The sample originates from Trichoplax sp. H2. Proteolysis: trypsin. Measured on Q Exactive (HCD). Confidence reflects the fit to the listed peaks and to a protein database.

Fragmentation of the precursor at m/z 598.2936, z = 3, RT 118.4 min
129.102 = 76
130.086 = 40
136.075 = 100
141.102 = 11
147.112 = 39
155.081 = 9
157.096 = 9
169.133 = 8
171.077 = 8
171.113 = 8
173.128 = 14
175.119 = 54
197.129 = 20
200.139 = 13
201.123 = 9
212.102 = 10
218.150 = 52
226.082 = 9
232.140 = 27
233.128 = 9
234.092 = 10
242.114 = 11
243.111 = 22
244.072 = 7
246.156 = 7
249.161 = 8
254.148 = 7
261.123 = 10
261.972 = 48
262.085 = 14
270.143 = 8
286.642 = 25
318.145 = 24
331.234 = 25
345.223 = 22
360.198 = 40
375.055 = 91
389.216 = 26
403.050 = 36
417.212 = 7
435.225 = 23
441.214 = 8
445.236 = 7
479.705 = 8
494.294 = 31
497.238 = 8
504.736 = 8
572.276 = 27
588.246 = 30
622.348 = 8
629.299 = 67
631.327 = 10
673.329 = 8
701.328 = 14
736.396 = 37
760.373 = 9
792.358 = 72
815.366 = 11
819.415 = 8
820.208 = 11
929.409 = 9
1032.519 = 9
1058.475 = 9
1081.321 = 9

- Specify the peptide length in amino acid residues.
  17 amino acid residues.

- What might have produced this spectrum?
  VPGSSC[Carbamidomethyl]IGGNQNQYLAK [near certain, 99%]

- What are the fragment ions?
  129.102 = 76 y1-H2O
130.086 = 40 y1-NH3
136.075 = 100 imm. Y
141.102 = 11 n/a
147.112 = 39 y1
155.081 = 9 n/a
157.096 = 9 n/a
169.133 = 8 a2
171.077 = 8 n/a
171.113 = 8 n/a
173.128 = 14 n/a
175.119 = 54 n/a
197.129 = 20 b2
200.139 = 13 y2-H2O
201.123 = 9 y2-NH3
212.102 = 10 n/a
218.150 = 52 y2
226.082 = 9 n/a
232.140 = 27 n/a
233.128 = 9 n/a
234.092 = 10 n/a
242.114 = 11 int PGS
243.111 = 22 n/a
244.072 = 7 n/a
246.156 = 7 n/a
249.161 = 8 n/a
254.148 = 7 b3
261.123 = 10 n/a
261.972 = 48 n/a
262.085 = 14 n/a
270.143 = 8 n/a
286.642 = 25 n/a
318.145 = 24 n/a
331.234 = 25 y3
345.223 = 22 n/a
360.198 = 40 n/a
375.055 = 91 n/a
389.216 = 26 n/a
403.050 = 36 n/a
417.212 = 7 n/a
435.225 = 23 n/a
441.214 = 8 n/a
445.236 = 7 n/a
479.705 = 8 n/a
494.294 = 31 y4
497.238 = 8 n/a
504.736 = 8 n/a
572.276 = 27 n/a
588.246 = 30 b6
622.348 = 8 y5
629.299 = 67 n/a
631.327 = 10 n/a
673.329 = 8 a7
701.328 = 14 b7
736.396 = 37 y6
760.373 = 9 n/a
792.358 = 72 n/a
815.366 = 11 b9
819.415 = 8 n/a
820.208 = 11 n/a
929.409 = 9 b10
1032.519 = 9 n/a
1058.475 = 9 n/a
1081.321 = 9 n/a

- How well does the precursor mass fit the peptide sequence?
  Calculated m/z 598.2931 implies an error of +0.9 ppm.

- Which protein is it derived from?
  VPS10 domain-containing protein (TRIADDRAFT_58583, B3S339, Trichoplax adhaerens), residues 723 to 739.

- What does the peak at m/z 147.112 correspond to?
  That's y1 at m/z 147.112, in other words the last residue (K), charge 1+.

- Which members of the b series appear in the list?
  b2, b3, b6, b7, b9 and b10.